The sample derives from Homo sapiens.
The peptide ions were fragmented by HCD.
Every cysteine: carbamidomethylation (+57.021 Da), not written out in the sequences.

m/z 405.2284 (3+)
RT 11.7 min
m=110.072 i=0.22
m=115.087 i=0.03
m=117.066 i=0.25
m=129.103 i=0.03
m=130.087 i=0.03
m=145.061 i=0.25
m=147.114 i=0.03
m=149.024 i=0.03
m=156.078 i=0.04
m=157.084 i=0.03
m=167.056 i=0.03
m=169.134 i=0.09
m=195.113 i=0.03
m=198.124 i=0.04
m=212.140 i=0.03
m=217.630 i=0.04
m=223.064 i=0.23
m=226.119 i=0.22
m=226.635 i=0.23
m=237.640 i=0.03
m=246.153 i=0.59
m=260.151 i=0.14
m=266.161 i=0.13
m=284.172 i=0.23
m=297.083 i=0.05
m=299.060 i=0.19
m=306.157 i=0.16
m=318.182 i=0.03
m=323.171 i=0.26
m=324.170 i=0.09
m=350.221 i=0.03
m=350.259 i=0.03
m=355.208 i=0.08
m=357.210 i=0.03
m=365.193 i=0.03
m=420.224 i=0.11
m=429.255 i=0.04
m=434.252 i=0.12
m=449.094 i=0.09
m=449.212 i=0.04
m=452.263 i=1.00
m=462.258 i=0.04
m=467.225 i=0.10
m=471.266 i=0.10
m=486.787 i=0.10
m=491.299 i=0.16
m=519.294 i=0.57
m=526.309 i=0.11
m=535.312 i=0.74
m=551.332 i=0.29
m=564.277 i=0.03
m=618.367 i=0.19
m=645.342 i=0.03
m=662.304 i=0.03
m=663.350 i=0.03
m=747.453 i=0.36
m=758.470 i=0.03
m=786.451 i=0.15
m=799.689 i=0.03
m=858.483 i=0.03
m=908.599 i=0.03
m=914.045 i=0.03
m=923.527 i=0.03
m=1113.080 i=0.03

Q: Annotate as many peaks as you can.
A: 147.114 [y1+ +K] | 284.172 [y2+ +H] | 355.208 [y3+ +A] | 452.263 [y4+ +P] | 226.635 [y4++] | 551.332 [y5+ +V] | 747.453 [y7+ +PV] | 486.787 [y9++ +PQ] | 535.312 [y10++ +P] | 357.210 [y10+++] | 145.061 [b2+ +GS] | 467.225 [b5+ +PPQ] | 564.277 [b6+ +P] | 663.350 [b7+ +V] | 129.103 [y1-H2O+] | 130.087 [y1-NH3+] | 266.161 [y2-H2O+] | 434.252 [y4-H2O+] | 858.483 [y8-NH3+] | 449.212 [b5-H2O+] | 645.342 [b7-H2O+] | 117.066 [a2+] | 195.113 [int(PP)] | 198.124 [int(PQ-CO)] | 226.119 [int(PQ)] | 306.157 [int(PAH)] | 323.171 [int(PPQ)] | 420.224 [int(PPQP)] | 519.294 [int(PPQPV)] | 618.367 [int(PPQPVV)] | 110.072 [imm(H)]

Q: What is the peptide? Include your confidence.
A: GSPPQPVVPAHK
Chance of being right: 99%